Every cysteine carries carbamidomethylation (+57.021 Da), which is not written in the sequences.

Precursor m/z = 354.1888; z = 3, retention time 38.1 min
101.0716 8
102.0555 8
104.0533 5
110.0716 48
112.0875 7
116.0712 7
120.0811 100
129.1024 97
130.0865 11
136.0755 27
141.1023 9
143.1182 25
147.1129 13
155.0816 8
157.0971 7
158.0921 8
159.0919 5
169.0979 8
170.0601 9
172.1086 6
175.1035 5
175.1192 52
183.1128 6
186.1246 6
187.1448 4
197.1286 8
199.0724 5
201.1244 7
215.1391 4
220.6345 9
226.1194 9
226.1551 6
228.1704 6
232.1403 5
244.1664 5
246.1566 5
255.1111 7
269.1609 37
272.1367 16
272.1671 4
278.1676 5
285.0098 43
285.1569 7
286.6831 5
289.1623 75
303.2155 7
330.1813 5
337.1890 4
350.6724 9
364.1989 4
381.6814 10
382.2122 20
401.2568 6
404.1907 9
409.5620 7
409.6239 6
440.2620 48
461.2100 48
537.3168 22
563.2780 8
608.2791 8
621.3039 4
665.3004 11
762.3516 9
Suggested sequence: VKAPGFGDNR - 99%
Modified residues: none; Formula: C46H73N15O14; Calculated monoisotopic mass: 1059.5461 Da; Matched intensity: 38%; Observed mass: 1059.545 Da; Stretches of unproven order: V1-K2
Peak annotations:
immonium R-NH3 112.0875
immonium F 120.0811
b3-H2O++ 141.1023
y1-NH3+ 158.0921
y1+ 175.1192
int APG 226.1194
b2+ 228.1704
y2-NH3+ 272.1367
y2+ 289.1623
y7++ 381.6814
y3+ 404.1907
y4+ 461.2100
y5+ 608.2791
y6+ 665.3004
y7+ 762.3516

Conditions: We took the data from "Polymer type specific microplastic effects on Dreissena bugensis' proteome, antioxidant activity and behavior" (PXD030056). The sample material stems from Dreissena rostriformis bugensis. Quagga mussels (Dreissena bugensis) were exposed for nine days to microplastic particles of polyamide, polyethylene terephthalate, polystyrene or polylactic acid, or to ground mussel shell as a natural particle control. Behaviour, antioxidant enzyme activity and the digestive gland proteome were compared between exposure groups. Experimental condition: material: digestive gland. Cleaved with trypsin. Tandem mass spectra were obtained on Q Exactive HF-X.